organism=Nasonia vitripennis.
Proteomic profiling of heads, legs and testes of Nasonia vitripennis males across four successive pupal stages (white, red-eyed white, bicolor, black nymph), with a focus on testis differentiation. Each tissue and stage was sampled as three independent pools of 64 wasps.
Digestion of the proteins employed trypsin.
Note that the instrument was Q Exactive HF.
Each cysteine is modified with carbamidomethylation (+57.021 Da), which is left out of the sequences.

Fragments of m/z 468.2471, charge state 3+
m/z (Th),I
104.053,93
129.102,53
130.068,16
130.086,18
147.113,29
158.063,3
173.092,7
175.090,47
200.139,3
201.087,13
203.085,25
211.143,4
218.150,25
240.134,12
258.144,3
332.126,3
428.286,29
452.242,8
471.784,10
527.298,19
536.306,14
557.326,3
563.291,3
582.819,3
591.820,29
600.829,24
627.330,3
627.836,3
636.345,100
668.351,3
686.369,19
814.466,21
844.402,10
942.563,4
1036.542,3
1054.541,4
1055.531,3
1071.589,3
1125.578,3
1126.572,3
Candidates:
  MAEEKKEEPLAK (high)
Molecular formula: C60H103N15O21S
Theoretical neutral mass: 1401.7174 Da
Mass error: +1.5 ppm
Bond coverage: 10 of 11
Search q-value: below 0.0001
Source protein: Uncharacterized protein (A0A7M7IMA8)
Measured neutral mass: 1401.719 Da
Residues whose order the peaks leave open: P9-L10
Fragment annotation:
104.05: immonium M
129.10: y1-H2O
130.09: y1-NH3
147.11: y1
173.09: int. AE-CO
175.09: a2
200.14: y2-H2O
201.09: int. AE
203.09: b2
211.14: int. PL
218.15: y2
240.13: int. EK-H2O
258.14: int. EK
332.13: b3
428.29: y4
471.78: y8^2
527.30: y9-H2O^2
536.31: y9^2
557.33: y5
591.82: y10-H2O^2
600.83: y10^2
627.84: y11-NH3^2
636.35: y11^2
686.37: y6
814.47: y7
942.56: y8